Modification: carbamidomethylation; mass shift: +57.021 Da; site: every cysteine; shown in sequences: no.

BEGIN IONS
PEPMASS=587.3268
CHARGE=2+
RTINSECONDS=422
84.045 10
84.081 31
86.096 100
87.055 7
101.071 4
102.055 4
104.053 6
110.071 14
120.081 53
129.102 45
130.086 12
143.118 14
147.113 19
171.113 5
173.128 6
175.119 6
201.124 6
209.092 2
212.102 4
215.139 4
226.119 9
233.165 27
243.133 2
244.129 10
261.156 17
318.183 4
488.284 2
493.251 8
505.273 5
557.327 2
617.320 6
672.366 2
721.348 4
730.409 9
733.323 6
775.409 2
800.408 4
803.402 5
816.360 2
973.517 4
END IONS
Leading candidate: LSDKLENINK, toss-up, 50%; else LSDKIENINK, toss-up, 50%
Neutral mass: 1172.639 Da
Explained peaks for the leading candidate: 147.113: y1 +K; 261.156: y2 +N; 488.284: y4 +NI; 617.320: y5 +E; 730.409: y6 +L; 973.517: y8 +DK; 201.124: b2 +LS; 557.327: b5 +DKL; 800.408: b7 +EN; 129.102: y1-H2O; 130.086: y1-NH3; 244.129: y2-NH3; 505.273: b9-H2O 2+; 173.128: a2; 215.139: internal LE-CO; 243.133: internal LE; 84.045: imm E-H2O; 84.081: imm K-NH3; 86.096: imm L/I; 87.055: imm N; 102.055: imm E

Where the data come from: Sample conditions: organism: Helicobacter pylori. Proteolysis was carried out with trypsin.